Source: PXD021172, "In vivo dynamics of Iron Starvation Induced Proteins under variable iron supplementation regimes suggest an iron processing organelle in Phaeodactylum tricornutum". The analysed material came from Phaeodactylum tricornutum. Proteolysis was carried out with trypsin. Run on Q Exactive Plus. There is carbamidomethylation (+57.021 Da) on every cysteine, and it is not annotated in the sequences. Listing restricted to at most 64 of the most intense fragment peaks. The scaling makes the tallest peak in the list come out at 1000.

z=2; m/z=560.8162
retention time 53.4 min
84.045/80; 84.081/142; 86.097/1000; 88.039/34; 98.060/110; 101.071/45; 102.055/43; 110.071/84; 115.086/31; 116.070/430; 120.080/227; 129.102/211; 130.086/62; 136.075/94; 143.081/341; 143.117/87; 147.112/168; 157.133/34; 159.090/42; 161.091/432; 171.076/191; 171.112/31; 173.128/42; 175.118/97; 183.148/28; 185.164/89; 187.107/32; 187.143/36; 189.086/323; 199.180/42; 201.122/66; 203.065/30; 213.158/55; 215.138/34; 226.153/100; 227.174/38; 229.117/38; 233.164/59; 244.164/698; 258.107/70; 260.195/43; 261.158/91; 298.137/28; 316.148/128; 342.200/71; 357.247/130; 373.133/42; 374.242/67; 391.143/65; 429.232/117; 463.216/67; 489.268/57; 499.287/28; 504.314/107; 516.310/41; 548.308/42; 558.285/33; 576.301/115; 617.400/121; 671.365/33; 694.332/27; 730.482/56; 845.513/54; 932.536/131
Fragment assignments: 84.081 [immonium K-17]; 86.097 [immonium L/I]; 88.039 [immonium D]; 120.080 [immonium F]; 129.102 [y1-18]; 130.086 [y1-17]; 147.112 [y1]; 161.091 [a2]; 171.076 [b2-18]; 189.086 [b2]; 199.180 [int II-28]; 201.122 [int DI-28]; 203.065 [int SD]; 226.153 [y2-18]; 227.174 [int II]; 229.117 [int DI]; 233.164 [int IF-28]; 244.164 [y2]; 258.107 [b3-18]; 261.158 [int IF]; 298.137 [int SDI-18]; 316.148 [int SDI]; 342.200 [int DII]; 357.247 [y3]; 373.133 [b4-18]; 374.242 [int IIF]; 391.143 [b4]; 429.232 [int SDII]; 489.268 [int DIIF]; 504.314 [y4]; 617.400 [y5]; 730.482 [y6]; 845.513 [y7]; 932.536 [y8]
Proposed sequence: STSDIIFLPK, almost certain
Calculated mass: 1119.6176 Da
Precursor error: +0.2 ppm
Backbone bonds with an ion: 8 of 9
Source protein: UDP-glucuronate decarboxylase (PHATRDRAFT_41531, B7GEG7)
Residues: 445-454
Species: Phaeodactylum tricornutum
Neutral mass: 1119.618 Da
Residues the ladder does not order: S1-T2